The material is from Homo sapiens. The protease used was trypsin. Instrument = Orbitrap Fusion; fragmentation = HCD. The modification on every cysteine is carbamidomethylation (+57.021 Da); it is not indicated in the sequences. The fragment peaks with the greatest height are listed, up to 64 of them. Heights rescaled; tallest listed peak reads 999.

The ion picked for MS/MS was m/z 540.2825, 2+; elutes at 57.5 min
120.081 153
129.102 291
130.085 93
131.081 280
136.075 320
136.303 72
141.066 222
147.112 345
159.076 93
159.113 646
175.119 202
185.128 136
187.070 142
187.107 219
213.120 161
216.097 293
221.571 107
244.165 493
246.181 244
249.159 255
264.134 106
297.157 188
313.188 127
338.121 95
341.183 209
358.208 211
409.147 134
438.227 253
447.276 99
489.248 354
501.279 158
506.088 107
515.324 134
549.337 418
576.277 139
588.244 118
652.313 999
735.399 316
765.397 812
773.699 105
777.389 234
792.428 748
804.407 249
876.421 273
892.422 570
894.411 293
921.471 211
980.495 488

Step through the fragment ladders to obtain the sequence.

Precursor: m/z 540.2825; charge: 2+; neutral mass: 1078.550 Da.

The y-ion series, read from the C-terminus, with a start of 19.018 (water plus a proton):
y1 147.112: +128.094 = K
y2 244.165: +97.053 = P
y3 358.208: +114.043 = N
y4 489.248: +131.040 = M
y5 652.313: +163.065 = Y
y6 765.397: +113.084 = L/I
y8 980.495: +215.098 = a gap that fits N + T, or Q + S (order open)
Intact peptide (MH+) less the final y ion: 99.06 = V

Result: V{215.098}LYMNPK, incomplete where a mass is shown. Any L could be I.

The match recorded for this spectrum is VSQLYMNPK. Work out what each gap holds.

SQ accounts for the 215.098 gap (calc. 215.091).
Whole peptide: calculated 1078.548 Da, measured 1078.550.

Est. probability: 99%
Annotation:
147.112 → y1
244.165 → y2
358.208 → y3
489.248 → y4
652.313 → y5
765.397 → y6
980.495 → y8
187.107 → b2
129.102 → y1-H2O
130.085 → y1-NH3
341.183 → y3-NH3
876.421 → y7-NH3
297.157 → b3-H2O
159.113 → a2
216.097 → internal-SQ
136.075 → Imm-Y